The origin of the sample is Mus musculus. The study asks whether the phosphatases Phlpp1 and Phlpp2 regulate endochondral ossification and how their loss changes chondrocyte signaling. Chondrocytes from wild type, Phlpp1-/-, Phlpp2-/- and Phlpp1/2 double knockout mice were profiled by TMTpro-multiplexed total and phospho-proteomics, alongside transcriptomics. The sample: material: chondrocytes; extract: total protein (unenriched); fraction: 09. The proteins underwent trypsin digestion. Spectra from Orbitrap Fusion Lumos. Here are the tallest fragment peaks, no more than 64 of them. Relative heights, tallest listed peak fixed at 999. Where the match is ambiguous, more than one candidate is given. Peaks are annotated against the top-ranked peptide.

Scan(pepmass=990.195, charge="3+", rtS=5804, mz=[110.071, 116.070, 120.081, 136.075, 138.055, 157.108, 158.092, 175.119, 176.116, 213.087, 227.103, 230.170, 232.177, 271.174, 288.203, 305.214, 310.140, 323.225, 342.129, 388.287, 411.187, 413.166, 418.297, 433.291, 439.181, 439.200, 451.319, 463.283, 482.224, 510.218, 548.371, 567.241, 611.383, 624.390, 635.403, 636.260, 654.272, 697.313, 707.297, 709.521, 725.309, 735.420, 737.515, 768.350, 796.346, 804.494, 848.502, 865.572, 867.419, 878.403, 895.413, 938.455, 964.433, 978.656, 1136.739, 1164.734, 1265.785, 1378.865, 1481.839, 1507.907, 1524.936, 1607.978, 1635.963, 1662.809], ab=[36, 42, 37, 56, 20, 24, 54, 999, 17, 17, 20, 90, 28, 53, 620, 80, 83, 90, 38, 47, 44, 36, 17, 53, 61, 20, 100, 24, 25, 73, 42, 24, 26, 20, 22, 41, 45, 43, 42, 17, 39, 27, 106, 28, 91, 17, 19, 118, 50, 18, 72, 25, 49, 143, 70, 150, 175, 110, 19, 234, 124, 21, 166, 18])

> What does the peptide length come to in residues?
21 amino acid residues.

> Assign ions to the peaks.
y1-H2O at 157.108; y1-NH3 at 158.092; y1 at 175.119; int PD at 213.087; y2-NH3 at 271.174; y2 at 288.203; intact tag at 305.214; int PPD at 310.140; int PDE at 342.129; int PDEA at 413.166; b2^2 at 433.291; int PPDE at 439.181; y3 at 439.200; int PPDEA at 510.218; int PPDEAG at 567.241; b5-H2O^2 at 624.390; a1 at 709.521; b1 at 737.515; b2 at 865.572; y9-NH3 at 878.403; b3 at 978.656; a4 at 1136.739; b4 at 1164.734; b5 at 1265.785; b6 at 1378.865; b7 at 1507.907; a8 at 1607.978; b8 at 1635.963

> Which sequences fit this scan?
1) [TMTpro]-K[TMTpro]QIWTLEQPPDEAGSAAVC[Trioxidation]LR [good]

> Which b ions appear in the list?
b1, b2, b3, b4, b5, b6, b7 and b8.

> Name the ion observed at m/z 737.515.
m/z 737.515 = b1; the first residue (K), charge 1+.

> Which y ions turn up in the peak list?
y1, y2 and y3.

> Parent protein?
Fascin (Fscn1, Q61553), residues 43 to 63.